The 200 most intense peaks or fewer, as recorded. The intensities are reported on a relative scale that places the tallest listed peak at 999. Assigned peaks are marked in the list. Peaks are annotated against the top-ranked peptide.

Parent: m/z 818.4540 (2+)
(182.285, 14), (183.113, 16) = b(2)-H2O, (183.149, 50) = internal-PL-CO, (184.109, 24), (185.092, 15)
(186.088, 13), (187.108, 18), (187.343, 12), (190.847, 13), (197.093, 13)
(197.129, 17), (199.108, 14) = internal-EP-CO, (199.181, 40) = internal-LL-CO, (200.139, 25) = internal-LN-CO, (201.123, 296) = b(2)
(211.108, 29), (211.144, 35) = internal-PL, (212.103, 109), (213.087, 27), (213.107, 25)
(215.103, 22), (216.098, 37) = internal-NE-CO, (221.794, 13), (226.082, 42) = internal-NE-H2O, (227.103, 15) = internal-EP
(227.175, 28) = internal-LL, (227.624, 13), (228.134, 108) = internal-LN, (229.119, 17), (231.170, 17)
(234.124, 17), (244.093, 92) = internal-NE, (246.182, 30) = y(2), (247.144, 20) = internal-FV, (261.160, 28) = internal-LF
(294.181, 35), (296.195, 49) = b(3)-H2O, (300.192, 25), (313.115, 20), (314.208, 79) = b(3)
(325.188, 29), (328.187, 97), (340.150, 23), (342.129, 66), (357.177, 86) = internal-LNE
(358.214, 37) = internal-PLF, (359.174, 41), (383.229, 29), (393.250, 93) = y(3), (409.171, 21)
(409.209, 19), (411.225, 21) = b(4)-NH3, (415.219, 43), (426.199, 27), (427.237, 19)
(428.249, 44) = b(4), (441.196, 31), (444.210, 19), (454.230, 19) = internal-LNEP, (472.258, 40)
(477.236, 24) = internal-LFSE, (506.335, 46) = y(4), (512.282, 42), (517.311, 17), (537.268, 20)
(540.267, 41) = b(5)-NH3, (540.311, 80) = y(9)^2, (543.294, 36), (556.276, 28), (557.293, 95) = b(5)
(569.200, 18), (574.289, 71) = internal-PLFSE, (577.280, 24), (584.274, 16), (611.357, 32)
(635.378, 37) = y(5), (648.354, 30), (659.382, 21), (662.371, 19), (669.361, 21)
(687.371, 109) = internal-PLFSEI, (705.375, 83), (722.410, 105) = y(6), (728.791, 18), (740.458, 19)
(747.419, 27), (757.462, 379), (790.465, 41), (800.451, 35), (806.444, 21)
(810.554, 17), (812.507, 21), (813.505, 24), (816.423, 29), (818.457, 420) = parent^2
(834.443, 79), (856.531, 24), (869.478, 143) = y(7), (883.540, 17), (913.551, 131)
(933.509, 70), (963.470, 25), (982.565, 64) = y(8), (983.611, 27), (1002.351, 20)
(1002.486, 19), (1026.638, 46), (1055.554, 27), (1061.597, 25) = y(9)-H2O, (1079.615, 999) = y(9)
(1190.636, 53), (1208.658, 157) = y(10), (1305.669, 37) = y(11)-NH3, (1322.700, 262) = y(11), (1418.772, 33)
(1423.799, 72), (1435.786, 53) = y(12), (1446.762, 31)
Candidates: {"SLLNEPLFSEIFVK": "secure"}
Mods: none | Formula: C78H122N16O22 | Share of listed intensity explained: 60% | Cleavages seen: 11 of 13 | Taxon: Saccharomyces cerevisiae | Neutral mass: 1634.893 Da

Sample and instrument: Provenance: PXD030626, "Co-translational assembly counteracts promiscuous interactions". Sampled organism(s): Saccharomyces cerevisiae. Experimental condition: material: affinity pull-down eluate. Proteins were digested with trypsin. These spectra were measured on Orbitrap Fusion Lumos. Multiply charged fragments may be listed at their singly charged m/z, since the data were charge-deconvoluted.